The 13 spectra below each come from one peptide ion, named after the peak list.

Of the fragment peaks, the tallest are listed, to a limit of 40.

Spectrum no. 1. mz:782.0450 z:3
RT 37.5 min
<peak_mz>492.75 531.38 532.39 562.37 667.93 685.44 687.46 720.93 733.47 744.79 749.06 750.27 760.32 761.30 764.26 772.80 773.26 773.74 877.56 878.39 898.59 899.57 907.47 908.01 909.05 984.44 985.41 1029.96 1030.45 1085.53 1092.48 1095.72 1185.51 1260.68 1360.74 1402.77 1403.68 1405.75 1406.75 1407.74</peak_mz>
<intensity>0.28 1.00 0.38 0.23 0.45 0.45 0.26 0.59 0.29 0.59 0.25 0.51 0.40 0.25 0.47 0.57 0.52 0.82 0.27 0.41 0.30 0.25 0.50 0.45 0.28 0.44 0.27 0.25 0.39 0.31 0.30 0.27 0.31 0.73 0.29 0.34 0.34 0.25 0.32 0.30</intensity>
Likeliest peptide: (ac)-AATGANAEK(tmtpro)AESHNDC(cam)PVR, 90%
Chemical formula: C89[13C]7H155N29[15N]2O35S
Theoretical neutral mass: 2343.1198 Da
Mass error: -2.8 ppm
Species: Homo sapiens
Interpreted peaks:
| m/z | ion |
|---|---|
| 492.75 | y8(2+) |
| 531.38 | y4 |
| 532.39 | y4 iso1 |
| 687.46 | y16(3+) |
| 720.93 | y17(3+) |
| 760.32 | y6 |
| 761.30 | y6 iso1 |
| 898.59 | b15-H2O(2+) |
| 907.47 | b15(2+) |
| 984.44 | y8 |
| 985.41 | y8 iso1 |
| 1030.45 | y16(2+) |
| 1085.53 | b18(2+) |
| 1360.74 | b11 |

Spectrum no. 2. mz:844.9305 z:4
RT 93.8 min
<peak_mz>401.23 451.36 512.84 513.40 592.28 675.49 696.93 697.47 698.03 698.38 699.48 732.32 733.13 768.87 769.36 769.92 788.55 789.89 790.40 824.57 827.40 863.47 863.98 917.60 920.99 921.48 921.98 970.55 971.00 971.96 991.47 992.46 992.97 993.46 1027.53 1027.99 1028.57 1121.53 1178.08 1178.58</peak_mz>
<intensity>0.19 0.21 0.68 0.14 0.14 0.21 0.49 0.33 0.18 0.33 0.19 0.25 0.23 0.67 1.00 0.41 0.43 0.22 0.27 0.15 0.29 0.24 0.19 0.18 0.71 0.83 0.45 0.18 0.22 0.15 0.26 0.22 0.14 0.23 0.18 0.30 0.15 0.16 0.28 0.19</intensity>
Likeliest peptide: (tmtpro)-AVSIIEC(cam)DMNVDFDAPLGYK(tmtpro)EPER, 99%
Chemical formula: C136[13C]14H236N32[15N]4O47S2
Theoretical neutral mass: 3375.6976 Da
Mass error: -1.4 ppm
Species: Homo sapiens
Interpreted peaks:
| m/z | ion |
|---|---|
| 401.23 | y3 |
| 675.49 | b4 |
| 696.93 | y9(2+) |
| 788.55 | b5 |
| 789.89 | y11(2+) |
| 863.47 | y12(2+) |
| 917.60 | b6 |
| 920.99 | y13(2+) |
| 971.00 | y14(2+) |
| 993.46 | b15(2+) |
| 1027.99 | y15(2+) |

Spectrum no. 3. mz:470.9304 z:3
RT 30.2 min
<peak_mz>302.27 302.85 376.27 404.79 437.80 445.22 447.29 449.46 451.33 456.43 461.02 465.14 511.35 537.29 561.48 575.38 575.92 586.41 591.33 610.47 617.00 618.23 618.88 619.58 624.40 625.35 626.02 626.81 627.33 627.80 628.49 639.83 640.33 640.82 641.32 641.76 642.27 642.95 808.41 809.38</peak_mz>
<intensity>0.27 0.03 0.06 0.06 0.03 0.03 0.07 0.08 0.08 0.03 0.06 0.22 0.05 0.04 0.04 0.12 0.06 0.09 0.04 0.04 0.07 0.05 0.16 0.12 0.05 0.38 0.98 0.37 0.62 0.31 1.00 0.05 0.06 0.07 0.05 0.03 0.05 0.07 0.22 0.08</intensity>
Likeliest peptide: (tmtpro)-AARPSSFQSR, 99%
Chemical formula: C54[13C]7H100N18[15N]2O18
Theoretical neutral mass: 1409.7700 Da
Mass error: -0.4 ppm
Species: Homo sapiens
Interpreted peaks:
| m/z | ion |
|---|---|
| 302.27 | b3(2+) |
| 376.27 | b1 |
| 404.79 | y7(2+) |
| 437.80 | b6(2+) |
| 447.29 | b2 |
| 465.14 | prec-H2O(3+) |
| 511.35 | b7(2+) |
| 537.29 | y4 |
| 575.38 | b8(2+) or a3 |
| 586.41 | b3-NH3 |
| 618.88 | b9(2+) |
| 624.40 | y5 |
| 808.41 | y7 |
| 809.38 | y7 iso1 |

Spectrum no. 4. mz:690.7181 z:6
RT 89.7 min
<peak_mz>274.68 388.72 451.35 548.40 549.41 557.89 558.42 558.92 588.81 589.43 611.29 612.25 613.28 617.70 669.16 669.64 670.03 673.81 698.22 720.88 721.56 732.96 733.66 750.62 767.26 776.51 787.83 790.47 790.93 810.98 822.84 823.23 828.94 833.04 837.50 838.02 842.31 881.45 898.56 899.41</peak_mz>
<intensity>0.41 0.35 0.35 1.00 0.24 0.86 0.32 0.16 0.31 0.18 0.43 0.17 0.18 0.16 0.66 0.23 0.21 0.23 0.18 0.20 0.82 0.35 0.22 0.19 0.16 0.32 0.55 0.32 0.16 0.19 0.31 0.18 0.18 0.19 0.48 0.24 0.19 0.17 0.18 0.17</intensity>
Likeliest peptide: (tmtpro)-K(tmtpro)YTLPPGVDPTQVSSSLSPEGTLTVEAPMPK(tmtpro), 90%
Chemical formula: C167[13C]21H307N37[15N]6O57S
Theoretical neutral mass: 4138.2693 Da
Mass error: -1.1 ppm
Species: Homo sapiens
Interpreted peaks:
| m/z | ion |
|---|---|
| 274.68 | y2(2+) |
| 388.72 | y4(2+) |
| 451.35 | y1 |
| 548.40 | y2 |
| 549.41 | y2 iso1 |
| 557.89 | b4(2+) |
| 588.81 | y8(2+) |
| 732.96 | b8(2+) |
| 776.51 | y4 |
| 790.47 | b9(2+) |
| 837.50 | y13(2+) |

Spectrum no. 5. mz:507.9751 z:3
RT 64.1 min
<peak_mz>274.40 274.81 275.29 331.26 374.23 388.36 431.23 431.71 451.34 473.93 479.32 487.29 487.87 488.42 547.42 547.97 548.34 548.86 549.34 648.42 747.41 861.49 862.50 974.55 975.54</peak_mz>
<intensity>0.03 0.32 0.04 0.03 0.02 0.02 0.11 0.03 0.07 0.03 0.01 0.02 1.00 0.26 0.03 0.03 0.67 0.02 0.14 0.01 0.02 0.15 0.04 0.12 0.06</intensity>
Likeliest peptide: (tmtpro)-EVDVNLPK(tmtpro), 98%
Chemical formula: C56[13C]14H118N12[15N]4O20
Theoretical neutral mass: 1520.9059 Da
Mass error: -1.6 ppm
Species: Homo sapiens
Interpreted peaks:
| m/z | ion |
|---|---|
| 274.81 | y2(2+) |
| 331.26 | y3(2+) |
| 431.23 | b5(2+) |
| 451.34 | y1 |
| 487.87 | b6(2+) |
| 548.34 | y2 |
| 648.42 | b3 |
| 747.41 | b4 |
| 861.49 | b5 |
| 862.50 | b5 iso1 |
| 974.55 | b6 |
| 975.54 | b6 iso1 |

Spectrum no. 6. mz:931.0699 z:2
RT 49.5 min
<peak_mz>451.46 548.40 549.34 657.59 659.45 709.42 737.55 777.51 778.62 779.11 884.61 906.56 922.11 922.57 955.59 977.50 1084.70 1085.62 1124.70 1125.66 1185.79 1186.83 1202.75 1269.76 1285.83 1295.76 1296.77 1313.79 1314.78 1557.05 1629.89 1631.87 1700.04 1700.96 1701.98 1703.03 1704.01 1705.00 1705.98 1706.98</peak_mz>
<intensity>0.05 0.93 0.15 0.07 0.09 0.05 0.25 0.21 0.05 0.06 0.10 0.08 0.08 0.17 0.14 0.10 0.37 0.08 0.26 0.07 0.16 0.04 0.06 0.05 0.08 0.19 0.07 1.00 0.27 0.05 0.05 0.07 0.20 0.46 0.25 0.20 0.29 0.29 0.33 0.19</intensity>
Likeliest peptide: (tmtpro)-K(tmtpro)FAETQPK(tmtpro), 99%
Chemical formula: C67[13C]21H144N14[15N]6O22
Theoretical neutral mass: 1860.1291 Da
Mass error: -2.1 ppm
Species: Homo sapiens
Interpreted peaks:
| m/z | ion |
|---|---|
| 451.46 | y1 |
| 548.40 | y2 |
| 549.34 | y2 iso1 |
| 657.59 | b6(2+) |
| 659.45 | y3-NH3 |
| 709.42 | a1 |
| 737.55 | b1 |
| 777.51 | y4 |
| 778.62 | y4 iso1 |
| 884.61 | b2 |
| 906.56 | y5 |
| 922.11 | prec-H2O(2+) |
| 955.59 | b3 |
| 977.50 | y6 |
| 1084.70 | b4 |
| 1085.62 | b4 iso1 |
| 1124.70 | y7 |
| 1125.66 | y7 iso1 |
| 1185.79 | b5 |
| 1186.83 | b5 iso1 |
| 1285.83 | a6 |
| 1295.76 | b6-H2O |
| 1313.79 | b6 |
| 1314.78 | b6 iso1 |

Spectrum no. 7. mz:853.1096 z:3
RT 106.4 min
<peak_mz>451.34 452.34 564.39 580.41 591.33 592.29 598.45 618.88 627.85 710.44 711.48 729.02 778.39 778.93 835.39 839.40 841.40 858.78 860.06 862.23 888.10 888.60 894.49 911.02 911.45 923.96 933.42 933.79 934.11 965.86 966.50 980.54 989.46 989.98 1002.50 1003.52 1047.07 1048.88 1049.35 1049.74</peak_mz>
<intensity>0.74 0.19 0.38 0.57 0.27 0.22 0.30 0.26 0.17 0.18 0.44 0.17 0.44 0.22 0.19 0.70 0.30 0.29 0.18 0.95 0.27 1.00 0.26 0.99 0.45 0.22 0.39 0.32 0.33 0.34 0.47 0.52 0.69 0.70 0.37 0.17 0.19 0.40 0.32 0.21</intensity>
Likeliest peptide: (tmtpro)-FTELVC(cam)SLSDVYQMEK(tmtpro), 90%
Chemical formula: C101[13C]14H183N21[15N]4O35S2
Theoretical neutral mass: 2556.3101 Da
Mass error: -1.2 ppm
Species: Homo sapiens
Interpreted peaks:
| m/z | ion |
|---|---|
| 451.34 | y1 |
| 580.41 | y2 |
| 618.88 | b8-H2O(2+) |
| 627.85 | b8(2+) |
| 711.48 | y3 |
| 729.02 | b10(2+) |
| 778.39 | b11(2+) |
| 839.40 | y4 |
| 860.06 | b12(2+) |
| 894.49 | b5 |
| 923.96 | b13(2+) |
| 980.54 | b14-H2O(2+) |
| 989.98 | b14(2+) |
| 1002.50 | y5 |
| 1003.52 | y5 iso1 |

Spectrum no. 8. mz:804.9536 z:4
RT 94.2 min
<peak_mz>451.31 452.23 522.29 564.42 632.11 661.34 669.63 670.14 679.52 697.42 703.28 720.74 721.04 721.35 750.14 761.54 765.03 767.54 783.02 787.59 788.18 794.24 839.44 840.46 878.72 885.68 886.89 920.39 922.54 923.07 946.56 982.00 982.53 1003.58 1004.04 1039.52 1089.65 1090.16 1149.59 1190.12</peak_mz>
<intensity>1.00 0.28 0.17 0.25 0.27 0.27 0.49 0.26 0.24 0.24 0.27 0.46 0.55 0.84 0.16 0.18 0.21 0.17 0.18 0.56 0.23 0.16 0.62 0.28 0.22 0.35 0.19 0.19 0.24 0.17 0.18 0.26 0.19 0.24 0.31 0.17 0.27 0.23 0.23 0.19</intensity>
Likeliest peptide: (tmtpro)-VTQDATPGSALDK(tmtpro)ITASLC(cam)DLK(tmtpro), 90%
Chemical formula: C121[13C]21H241N29[15N]6O45S
Theoretical neutral mass: 3215.7893 Da
Mass error: -1.2 ppm
Species: Homo sapiens
Interpreted peaks:
| m/z | ion |
|---|---|
| 451.31 | y1 |
| 452.23 | y1 iso1 |
| 564.42 | y2 |
| 661.34 | y3-H2O |
| 679.52 | y3 |
| 839.44 | y4 |
| 840.46 | y4 iso1 |
| 920.39 | b6 |
| 1004.04 | b14(2+) |
| 1039.52 | y6 |
| 1089.65 | b16(2+) |
| 1149.59 | y16(2+) |
| 1190.12 | b18(2+) |

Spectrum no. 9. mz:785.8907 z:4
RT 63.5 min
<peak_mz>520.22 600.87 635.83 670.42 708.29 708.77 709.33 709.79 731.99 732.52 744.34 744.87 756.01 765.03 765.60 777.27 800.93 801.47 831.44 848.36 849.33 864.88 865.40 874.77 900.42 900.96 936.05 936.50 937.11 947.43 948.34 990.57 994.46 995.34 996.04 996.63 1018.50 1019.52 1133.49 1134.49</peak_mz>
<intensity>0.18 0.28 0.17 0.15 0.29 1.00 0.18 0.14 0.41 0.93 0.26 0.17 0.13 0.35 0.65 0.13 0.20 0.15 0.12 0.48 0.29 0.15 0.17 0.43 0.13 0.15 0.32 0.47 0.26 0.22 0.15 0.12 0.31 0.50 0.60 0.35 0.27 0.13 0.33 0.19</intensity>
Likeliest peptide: (tmtpro)-C(cam)FEK(tmtpro)NEAIQAAHDAVAQEGQC(cam)R, 99%
Chemical formula: C119[13C]14H212N36[15N]4O43S2
Theoretical neutral mass: 3139.5424 Da
Mass error: -2.8 ppm
Species: Homo sapiens
Interpreted peaks:
| m/z | ion |
|---|---|
| 520.22 | y4 |
| 635.83 | y11(2+) |
| 708.77 | b6(2+) or b13(3+) |
| 731.99 | b14(3+) |
| 744.34 | b7(2+) |
| 765.03 | b15(3+) |
| 777.27 | y6 |
| 800.93 | b8(2+) or y19(3+) |
| 848.36 | y7 |
| 849.33 | y7 iso1 |
| 864.88 | b9(2+) |
| 874.77 | b18(3+) |
| 900.96 | b10(2+) |
| 936.05 | b11(2+) |
| 947.43 | y8 |
| 948.34 | y8 iso1 |
| 1018.50 | y9 |
| 1019.52 | y9 iso1 |
| 1133.49 | y10 |
| 1134.49 | y10 iso1 |

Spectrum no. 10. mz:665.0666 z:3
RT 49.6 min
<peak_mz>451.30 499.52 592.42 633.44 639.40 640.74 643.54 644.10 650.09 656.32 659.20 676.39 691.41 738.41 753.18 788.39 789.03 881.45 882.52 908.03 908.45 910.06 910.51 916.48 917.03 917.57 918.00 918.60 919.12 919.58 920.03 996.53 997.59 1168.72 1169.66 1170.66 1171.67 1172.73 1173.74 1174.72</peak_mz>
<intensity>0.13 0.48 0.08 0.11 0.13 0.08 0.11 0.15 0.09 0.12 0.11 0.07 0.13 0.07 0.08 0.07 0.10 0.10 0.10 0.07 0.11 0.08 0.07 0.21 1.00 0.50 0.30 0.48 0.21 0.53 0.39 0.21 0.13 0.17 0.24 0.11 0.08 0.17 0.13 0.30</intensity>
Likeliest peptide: (tmtpro)-LAYQTDNK(tmtpro)K(tmtpro), 90%
Chemical formula: C71[13C]21H152N16[15N]6O25
Theoretical neutral mass: 1992.1826 Da
Mass error: -2.3 ppm
Species: Homo sapiens
Interpreted peaks:
| m/z | ion |
|---|---|
| 451.30 | y1 |
| 659.20 | prec-H2O(3+) |
| 753.18 | y7(2+) |
| 788.39 | y8(2+) |
| 881.45 | b5 |
| 996.53 | b6 |

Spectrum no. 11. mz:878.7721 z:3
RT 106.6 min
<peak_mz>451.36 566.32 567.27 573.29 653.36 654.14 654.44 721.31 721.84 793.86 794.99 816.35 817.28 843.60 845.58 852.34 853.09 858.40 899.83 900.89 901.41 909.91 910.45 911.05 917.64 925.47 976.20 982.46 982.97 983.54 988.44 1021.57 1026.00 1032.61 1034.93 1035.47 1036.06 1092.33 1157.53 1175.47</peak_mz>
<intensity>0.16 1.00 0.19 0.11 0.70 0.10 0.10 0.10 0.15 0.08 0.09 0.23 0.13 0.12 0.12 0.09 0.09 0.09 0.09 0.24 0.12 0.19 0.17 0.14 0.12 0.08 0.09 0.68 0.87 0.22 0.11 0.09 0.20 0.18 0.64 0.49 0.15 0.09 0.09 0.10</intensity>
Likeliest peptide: (tmtpro)-LC(cam)EPEVLNSLEETYSPFFR, 90%
Chemical formula: C113[13C]7H181N25[15N]2O37S
Theoretical neutral mass: 2633.3008 Da
Mass error: -2.4 ppm
Species: Homo sapiens
Interpreted peaks:
| m/z | ion |
|---|---|
| 451.36 | y3-H2O |
| 566.32 | y4 |
| 567.27 | y4 iso1 |
| 653.36 | y5 |
| 794.99 | b11(2+) |
| 816.35 | y6 |
| 817.28 | y6 iso1 |
| 909.91 | b13(2+) |
| 917.64 | y7 |
| 982.46 | b14-H2O(2+) |
| 1026.00 | b15-H2O(2+) |
| 1032.61 | b6 |
| 1034.93 | b15(2+) |
| 1157.53 | b17(2+) or y9-H2O |
| 1175.47 | y9 |

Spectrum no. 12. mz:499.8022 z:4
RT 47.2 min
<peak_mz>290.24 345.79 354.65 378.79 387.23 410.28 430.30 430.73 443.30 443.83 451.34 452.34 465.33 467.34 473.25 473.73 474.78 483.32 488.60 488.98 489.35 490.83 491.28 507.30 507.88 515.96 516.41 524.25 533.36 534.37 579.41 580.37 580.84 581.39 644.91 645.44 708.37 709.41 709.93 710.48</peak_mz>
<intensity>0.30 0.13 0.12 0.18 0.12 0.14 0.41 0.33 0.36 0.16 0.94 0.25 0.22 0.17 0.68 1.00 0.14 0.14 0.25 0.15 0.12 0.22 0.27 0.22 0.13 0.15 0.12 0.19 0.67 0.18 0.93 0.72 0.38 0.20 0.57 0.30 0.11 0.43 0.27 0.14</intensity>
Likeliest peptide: (tmtpro)-VEPPK(tmtpro)EEQK(tmtpro), 98%
Chemical formula: C71[13C]21H153N15[15N]6O26
Theoretical neutral mass: 1995.1822 Da
Mass error: -1.3 ppm
Species: Homo sapiens
Interpreted peaks:
| m/z | ion |
|---|---|
| 451.34 | y1 |
| 452.34 | y1 iso1 |
| 533.36 | b2 |
| 534.37 | b2 iso1 |
| 579.41 | y2 |
| 580.84 | b5(2+) |
| 644.91 | b6(2+) |
| 708.37 | y3 |
| 709.41 | b7(2+) |

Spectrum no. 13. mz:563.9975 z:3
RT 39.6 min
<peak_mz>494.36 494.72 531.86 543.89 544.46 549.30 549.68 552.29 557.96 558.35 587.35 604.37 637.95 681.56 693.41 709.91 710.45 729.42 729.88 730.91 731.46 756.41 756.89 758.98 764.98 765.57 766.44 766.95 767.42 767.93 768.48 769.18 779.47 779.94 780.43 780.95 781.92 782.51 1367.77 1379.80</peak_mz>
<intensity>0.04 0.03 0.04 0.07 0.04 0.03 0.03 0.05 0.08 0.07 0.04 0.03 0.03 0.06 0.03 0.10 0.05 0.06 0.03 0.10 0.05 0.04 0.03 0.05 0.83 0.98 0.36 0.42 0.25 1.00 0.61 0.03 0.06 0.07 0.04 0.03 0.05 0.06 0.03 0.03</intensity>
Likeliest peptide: (tmtpro)-SYK(tmtpro)VSTSGPR, 90%
Chemical formula: C62[13C]14H126N16[15N]4O22
Theoretical neutral mass: 1688.9707 Da
Mass error: +0.0 ppm
Species: Homo sapiens
Interpreted peaks:
| m/z | ion |
|---|---|
| 494.36 | b3(2+) |
| 543.89 | b4(2+) |
| 557.96 | prec-H2O(3+) |
| 604.37 | y6 |
| 637.95 | b6(2+) |
| 681.56 | b7(2+) |
| 709.91 | b8(2+) |

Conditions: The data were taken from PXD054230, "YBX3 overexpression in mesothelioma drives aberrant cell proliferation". The biological material was derived from Homo sapiens. Conditions of this sample: material: cultured cells; mixed conditions: mesothelioma patient-derived cell lines 7T, 8T, 13T and healthy primary control cells. Proteolysis: trypsin. Instrument: Orbitrap Fusion Lumos (fragmentation by CID). The fragment scans are low resolution (about ±0.5 m/z).